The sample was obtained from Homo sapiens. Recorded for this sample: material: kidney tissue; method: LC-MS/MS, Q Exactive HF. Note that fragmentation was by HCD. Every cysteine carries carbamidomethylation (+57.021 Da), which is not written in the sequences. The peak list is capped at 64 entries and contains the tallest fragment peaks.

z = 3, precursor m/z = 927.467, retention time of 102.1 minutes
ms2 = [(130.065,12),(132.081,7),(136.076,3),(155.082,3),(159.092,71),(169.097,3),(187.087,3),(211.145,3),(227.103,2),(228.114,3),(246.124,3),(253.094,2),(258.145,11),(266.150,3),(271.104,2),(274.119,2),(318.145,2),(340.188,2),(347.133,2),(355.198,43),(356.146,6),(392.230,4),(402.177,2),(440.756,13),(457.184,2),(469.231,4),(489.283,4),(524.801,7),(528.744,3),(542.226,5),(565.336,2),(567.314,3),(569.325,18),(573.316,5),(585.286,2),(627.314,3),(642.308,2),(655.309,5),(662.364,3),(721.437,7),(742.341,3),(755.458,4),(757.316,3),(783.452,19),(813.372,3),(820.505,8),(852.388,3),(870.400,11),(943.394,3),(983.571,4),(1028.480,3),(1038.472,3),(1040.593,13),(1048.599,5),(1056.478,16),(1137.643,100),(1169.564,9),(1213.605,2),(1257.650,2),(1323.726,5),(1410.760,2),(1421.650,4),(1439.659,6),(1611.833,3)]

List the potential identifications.
#1 LPEEWSQWLGGSSWPGYVRPLPPAA: 99%

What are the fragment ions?
1137.643 y11, 159.092 imm(W), 355.198 y4, 569.325 y11++, 1056.478 b8, 1040.593 y10, 870.400 b7, 258.145 y3, 1169.564 b9, 820.505 y8, 721.437 y7, 1439.659 b13-H2O, 356.146 int(PEE), 542.226 int(PEEW), 573.316 int(PGYVR), 655.309 b5, 1323.726 y12, 983.571 y9, 469.231 b4, 155.082 int(PG), 852.388 b7-H2O, 627.314 a5, 757.316 int(PEEWSQ), 246.124 int(WS-CO), 742.341 b6, 169.097 int(PA), 662.364 y12++, 266.150 int(PPA), 136.076 imm(Y), 1611.833 y16, 1028.480 a8, 211.145 b2, 1038.472 b8-H2O, 318.145 int(PGY), 227.103 int(PE), 274.119 int(WS), 1410.760 y13, 565.336 y6, 1213.605 b21++, 340.188 b3, 402.177 int(WSQ)

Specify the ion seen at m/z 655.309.
The signal at m/z 655.309 corresponds to b5, namely the first 5 residues (LPEEW), charge 1+.

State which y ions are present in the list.
y3, y4, y6, y7, y8, y9, y10, y11, y12, y13 and y16.